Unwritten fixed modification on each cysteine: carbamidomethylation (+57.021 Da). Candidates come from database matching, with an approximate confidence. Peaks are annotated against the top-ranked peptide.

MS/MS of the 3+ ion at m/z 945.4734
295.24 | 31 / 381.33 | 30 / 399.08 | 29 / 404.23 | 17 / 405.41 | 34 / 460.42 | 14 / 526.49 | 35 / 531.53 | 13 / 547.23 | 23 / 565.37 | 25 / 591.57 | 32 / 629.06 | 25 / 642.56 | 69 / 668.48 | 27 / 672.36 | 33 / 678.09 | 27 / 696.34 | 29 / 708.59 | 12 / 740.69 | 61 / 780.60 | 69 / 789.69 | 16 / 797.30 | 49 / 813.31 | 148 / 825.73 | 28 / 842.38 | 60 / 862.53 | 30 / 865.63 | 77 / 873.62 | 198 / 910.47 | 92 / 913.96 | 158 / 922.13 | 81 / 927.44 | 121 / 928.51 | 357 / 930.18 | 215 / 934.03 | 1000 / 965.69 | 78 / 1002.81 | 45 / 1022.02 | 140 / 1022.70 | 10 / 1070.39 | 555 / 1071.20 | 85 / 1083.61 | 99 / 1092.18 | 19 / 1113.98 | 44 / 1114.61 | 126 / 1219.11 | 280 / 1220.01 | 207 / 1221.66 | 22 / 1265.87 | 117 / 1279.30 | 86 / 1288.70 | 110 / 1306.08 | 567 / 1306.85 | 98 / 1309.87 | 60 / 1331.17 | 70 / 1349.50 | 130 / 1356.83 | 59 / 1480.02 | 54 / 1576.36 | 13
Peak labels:
740.69	y13^2
797.30	y14^2
865.63	y15^2
1070.39	y20^2
780.60	y22^3
1219.11	y23^2
1306.08	y25^2
1349.50	y26^2
399.08	b4
696.34	b7
1265.87	b25^2
1114.61	b23-18^2
Candidates, best first:
1) HSSSPLSPGGPTHLTKPTTTSSSERER (very likely)
Mods: none
Elemental formula: C117H192N38O44
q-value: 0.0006
From protein: Nuclear receptor corepressor 2 (NCOR2, Q9Y618)
Protein positions: 1772-1798

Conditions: The sample was sourced from Homo sapiens. Experimental condition: strain: MCF-7; material: cells; extract: immunoprecipitate, in-gel trypsin digest. Digestion was done with trypsin. Fragment m/z values are accurate only to about 0.5.